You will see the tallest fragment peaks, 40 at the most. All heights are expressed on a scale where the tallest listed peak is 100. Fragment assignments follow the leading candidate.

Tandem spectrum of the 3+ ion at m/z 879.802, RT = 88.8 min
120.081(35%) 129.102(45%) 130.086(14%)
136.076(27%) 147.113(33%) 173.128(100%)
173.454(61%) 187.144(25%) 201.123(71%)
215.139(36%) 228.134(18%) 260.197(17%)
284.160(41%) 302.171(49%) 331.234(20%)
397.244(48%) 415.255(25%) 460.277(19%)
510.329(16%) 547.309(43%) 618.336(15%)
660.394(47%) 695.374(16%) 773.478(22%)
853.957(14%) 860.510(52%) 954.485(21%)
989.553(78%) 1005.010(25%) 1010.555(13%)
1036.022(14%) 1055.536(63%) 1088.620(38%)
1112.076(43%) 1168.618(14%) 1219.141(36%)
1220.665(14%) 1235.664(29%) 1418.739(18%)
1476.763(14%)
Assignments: a2 at 173.13, y9 at 989.55, b2 at 201.12, y20++ at 1055.54, y8 at 860.51, b3 at 302.17, b4-H2O at 397.24, y6 at 660.39, y1-H2O at 129.10, y21++ at 1112.08, y5 at 547.31, b3-H2O at 284.16, y10 at 1088.62, int. TL at 215.14, y23++ at 1219.14, y1 at 147.11, int. TL-CO at 187.14, y19++ at 1005.01, b4 at 415.26, y7 at 773.48, y18++ at 954.49, y3 at 331.23, y4 at 460.28, b14 at 1418.74, y2 at 260.20, b5-H2O at 510.33, y14 at 1476.76, y1-NH3 at 130.09, y22++ at 1168.62
Best hit: TVTLLTTSDTKADAMVESLISEAIK (99%)
Calculated monoisotopic mass: 2636.3830 Da | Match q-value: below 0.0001 | From protein: Nucleotide-binding protein SMUL_0145 (SMUL_0145, A0AA86E162) | Position in protein: 50-74 | Taxon: Sulfurospirillum multivorans | Precursor neutral mass: 2636.384 Da | Order taken from the database: T1-V2, S8-K11, A12-A14

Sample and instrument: Organisms in this study: Sulfurospirillum multivorans and Sulfurospirillum cavolei NBRC 109482. Sample conditions: material: cells; extract: crude extract, short SDS gel cleanup. Digest: trypsin. The instrument in this experiment was Orbitrap Fusion; ions were fragmented by HCD.